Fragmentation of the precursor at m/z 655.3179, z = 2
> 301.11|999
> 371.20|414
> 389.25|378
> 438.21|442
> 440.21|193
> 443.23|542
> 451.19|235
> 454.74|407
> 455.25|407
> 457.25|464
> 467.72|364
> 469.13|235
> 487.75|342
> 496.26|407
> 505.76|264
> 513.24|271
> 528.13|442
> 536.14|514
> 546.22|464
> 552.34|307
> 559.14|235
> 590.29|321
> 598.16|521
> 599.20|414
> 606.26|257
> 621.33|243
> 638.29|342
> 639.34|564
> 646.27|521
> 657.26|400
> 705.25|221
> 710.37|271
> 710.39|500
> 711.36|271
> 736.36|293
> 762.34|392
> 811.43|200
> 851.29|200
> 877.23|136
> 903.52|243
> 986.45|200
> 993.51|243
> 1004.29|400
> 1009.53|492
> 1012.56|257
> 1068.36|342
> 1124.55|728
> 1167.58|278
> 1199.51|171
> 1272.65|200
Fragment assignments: [(389.25, "y3 +TIR"), (639.34, "y5 +SY"), (811.43, "y7 +TA"), (1009.53, "y9 +PT"), (1124.55, "y10 +D"), (301.11, "b3 +NAD"), (621.33, "y5-18"), (496.26, "y9-18^2+")]
Best match: NADPTTASYTIR [0.99]
Modified residues: none; Molecular formula: C55H88N16O21; Matched intensity: 22%; Backbone bonds with an ion: 5 of 11; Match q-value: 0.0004; From protein: GCN5-related N-acetyltransferase (CCNA_02154, A0A0H3C8C5); Protein positions: 2-13; Protein's organism: Caulobacter vibrioides; Observed mass: 1308.621 Da; Stretches of unproven order: N1-A2, P4-T5, T6-A7, S8-Y9, T10-R12

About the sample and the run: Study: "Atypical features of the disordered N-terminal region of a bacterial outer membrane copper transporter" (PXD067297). Material from Caulobacter vibrioides NA1000 was analysed. Experimental condition: strain: NA1000; medium: PYE. Digestion enzyme: trypsin. Mass spectrometer: timsTOF Pro.